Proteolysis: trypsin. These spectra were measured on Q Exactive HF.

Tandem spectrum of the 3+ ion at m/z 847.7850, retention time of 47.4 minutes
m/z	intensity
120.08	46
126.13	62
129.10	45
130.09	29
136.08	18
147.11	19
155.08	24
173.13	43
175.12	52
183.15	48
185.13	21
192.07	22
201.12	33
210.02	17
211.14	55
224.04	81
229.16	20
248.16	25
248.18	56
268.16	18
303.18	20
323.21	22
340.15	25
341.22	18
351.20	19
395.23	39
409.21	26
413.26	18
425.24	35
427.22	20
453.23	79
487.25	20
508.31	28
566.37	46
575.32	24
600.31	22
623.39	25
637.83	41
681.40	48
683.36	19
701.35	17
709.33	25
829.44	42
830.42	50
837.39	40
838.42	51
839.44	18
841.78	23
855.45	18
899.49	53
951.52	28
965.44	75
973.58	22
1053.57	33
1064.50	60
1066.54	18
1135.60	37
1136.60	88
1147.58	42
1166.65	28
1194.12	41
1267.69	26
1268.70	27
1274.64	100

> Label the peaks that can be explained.
175.12,y1 +R
303.18,y3 +AG
709.33,y6 +NYE
837.39,y7 +Q
965.44,y8 +Q
1064.50,y9 +V
1274.64,y11 +PL
637.83,y11^2
413.26,b4
623.39,b6 +PI
899.49,b8 +FE
1053.57,b10 +PG
1166.65,b11 +L
1267.69,b12 +T
575.32,b11-NH3^2
841.78,precursor-H2O^3
268.16,internal PGL
341.22,internal LVQ
487.25,internal PIFE
120.08,imm(F)
136.08,imm(Y)
1268.70,b12 M+1

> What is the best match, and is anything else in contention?
KGNIPIFEPGLTPLVQQNYEAGR
P(correct): 99%
Competing matches: none found

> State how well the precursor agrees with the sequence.
The theoretical m/z is 847.7869, which gives an error of -2.2 ppm.

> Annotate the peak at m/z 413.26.
Peak at m/z 413.26, assigned b4: the first 4 residues (KGNI), charge 1+.

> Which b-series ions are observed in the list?
b4, b6, b8, b10, b11 and b12.